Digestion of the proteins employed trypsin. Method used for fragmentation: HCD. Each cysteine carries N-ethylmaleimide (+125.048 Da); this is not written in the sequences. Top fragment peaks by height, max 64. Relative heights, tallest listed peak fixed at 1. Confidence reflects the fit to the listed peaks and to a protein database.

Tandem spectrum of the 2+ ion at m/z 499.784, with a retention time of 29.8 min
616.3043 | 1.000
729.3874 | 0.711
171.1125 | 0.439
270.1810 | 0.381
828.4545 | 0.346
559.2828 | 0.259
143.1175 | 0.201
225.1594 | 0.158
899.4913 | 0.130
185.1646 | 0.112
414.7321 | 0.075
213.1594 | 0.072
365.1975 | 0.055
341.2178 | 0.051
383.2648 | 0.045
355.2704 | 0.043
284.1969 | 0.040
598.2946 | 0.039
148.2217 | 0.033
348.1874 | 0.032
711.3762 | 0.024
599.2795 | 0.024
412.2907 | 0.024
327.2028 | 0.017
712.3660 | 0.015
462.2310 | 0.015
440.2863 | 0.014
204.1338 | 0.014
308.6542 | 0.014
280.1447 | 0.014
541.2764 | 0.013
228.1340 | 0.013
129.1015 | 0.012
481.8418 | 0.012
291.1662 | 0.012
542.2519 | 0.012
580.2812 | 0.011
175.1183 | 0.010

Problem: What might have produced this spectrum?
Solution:
- VAVLGPNGSGK (prob. 0.99)

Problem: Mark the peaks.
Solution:
204.1338 → y_2
291.1662 → y_3
348.1874 → y_4
462.2310 → y_5
559.2828 → y_6
280.1447 → y_6++
616.3043 → y_7
308.6542 → y_7++
729.3874 → y_8
365.1975 → y_8++
828.4545 → y_9
414.7321 → y_9++
899.4913 → y_10
171.1125 → b_2
270.1810 → b_3
383.2648 → b_4
440.2863 → b_5
129.1015 → y_1-H2O
541.2764 → y_6-H2O
542.2519 → y_6-NH3
598.2946 → y_7-H2O
599.2795 → y_7-NH3
711.3762 → y_8-H2O
712.3660 → y_8-NH3
143.1175 → a_2
355.2704 → a_4
412.2907 → a_5
185.1646 → int VL-CO
213.1594 → int VL
284.1969 → int AVL
341.2178 → int AVLG

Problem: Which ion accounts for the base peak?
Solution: m/z 616.3043 is identified as y_7, representing the last 7 residues (GPNGSGK), charge 1+.

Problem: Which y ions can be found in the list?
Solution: y2, y3, y4, y5, y6, y7, y8, y9 and y10.

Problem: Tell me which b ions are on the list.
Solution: b2, b3, b4 and b5.

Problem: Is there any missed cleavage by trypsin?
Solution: No missed sites.